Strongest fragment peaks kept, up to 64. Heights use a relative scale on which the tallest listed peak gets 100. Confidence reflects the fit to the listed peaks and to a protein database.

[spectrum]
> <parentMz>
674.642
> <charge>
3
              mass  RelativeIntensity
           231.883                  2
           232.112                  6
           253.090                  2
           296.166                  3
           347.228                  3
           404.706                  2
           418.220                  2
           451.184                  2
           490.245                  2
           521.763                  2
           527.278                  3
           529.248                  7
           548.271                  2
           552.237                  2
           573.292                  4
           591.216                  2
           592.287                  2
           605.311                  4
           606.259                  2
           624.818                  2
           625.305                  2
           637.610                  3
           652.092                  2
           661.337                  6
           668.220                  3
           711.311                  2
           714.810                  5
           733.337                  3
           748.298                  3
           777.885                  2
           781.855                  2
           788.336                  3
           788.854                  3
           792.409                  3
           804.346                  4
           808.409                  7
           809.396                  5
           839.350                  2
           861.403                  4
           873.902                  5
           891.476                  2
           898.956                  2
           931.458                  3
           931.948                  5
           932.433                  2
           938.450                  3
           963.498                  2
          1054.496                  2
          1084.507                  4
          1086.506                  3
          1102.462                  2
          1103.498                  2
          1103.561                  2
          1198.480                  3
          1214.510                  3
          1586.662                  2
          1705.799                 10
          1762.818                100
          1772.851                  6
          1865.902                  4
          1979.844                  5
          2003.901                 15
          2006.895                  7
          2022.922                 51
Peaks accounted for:
| m/z | ion |
|---|---|
| 347.23 | y3 |
| 661.34 | y6 |
| 808.41 | y7 |
| 404.71 | y7²⁺ |
| 1084.51 | y9 |
| 1705.80 | y14 |
| 1762.82 | y15 |
| 931.46 | y16²⁺ |
| 1214.51 | b10 |
| 788.34 | y13-NH3²⁺ |
| 232.11 | a2 |
Peptide: C[+57.0215]VGLQDHQFEFGPC[+57.0215]ISK
Conf.: 90%
Monoisotopic mass: 2020.9135 Da | Explained intensity: 40% | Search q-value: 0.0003 | Taxon: Mus musculus | Observed mass: 2020.904 Da | Order taken from the database: L4-Q8, F9-E10, G12-C14, I15-K17

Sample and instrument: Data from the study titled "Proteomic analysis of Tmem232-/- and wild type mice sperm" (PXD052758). This one is from Mus musculus. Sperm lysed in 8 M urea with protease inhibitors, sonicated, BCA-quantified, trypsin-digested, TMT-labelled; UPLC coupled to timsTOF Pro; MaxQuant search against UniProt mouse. The sample: material: sperm from caudal epididymis; time: 8 weeks old; multiplexed genotypes: Tmem232 knockout and wild type. enzyme=trypsin. What were the spectra measured on? timsTOF Pro. Fragments with a clear isotope pattern were recalculated as singly charged ions.